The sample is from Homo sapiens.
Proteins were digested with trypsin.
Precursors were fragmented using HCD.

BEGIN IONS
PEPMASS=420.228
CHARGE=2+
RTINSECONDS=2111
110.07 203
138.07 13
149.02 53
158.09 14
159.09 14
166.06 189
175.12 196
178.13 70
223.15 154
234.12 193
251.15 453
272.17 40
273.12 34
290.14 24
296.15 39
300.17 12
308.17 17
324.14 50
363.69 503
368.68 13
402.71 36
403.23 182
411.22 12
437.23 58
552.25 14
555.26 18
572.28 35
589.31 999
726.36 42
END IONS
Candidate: LHWIDR 99%
PTMs: none
Molecular formula: C39H58N12O9
Neutral mass: 838.441 Da
Stretches of unproven order: none
Fragment matches: 110.07: H immonium | 158.09: y1-NH3 | 159.09: W immonium | 175.12: y1 | 223.15: a2 | 251.15: b2 | 272.17: internal WI-CO | 273.12: y2-NH3 | 290.14: y2 | 296.15: internal HW-CO | 300.17: internal WI | 324.14: internal HW | 363.69: y5^2 | 403.23: y3 | 411.22: p-H2O^2 | 437.23: b3 | 552.25: internal HWID | 572.28: y4-NH3 | 589.31: y4 | 726.36: y5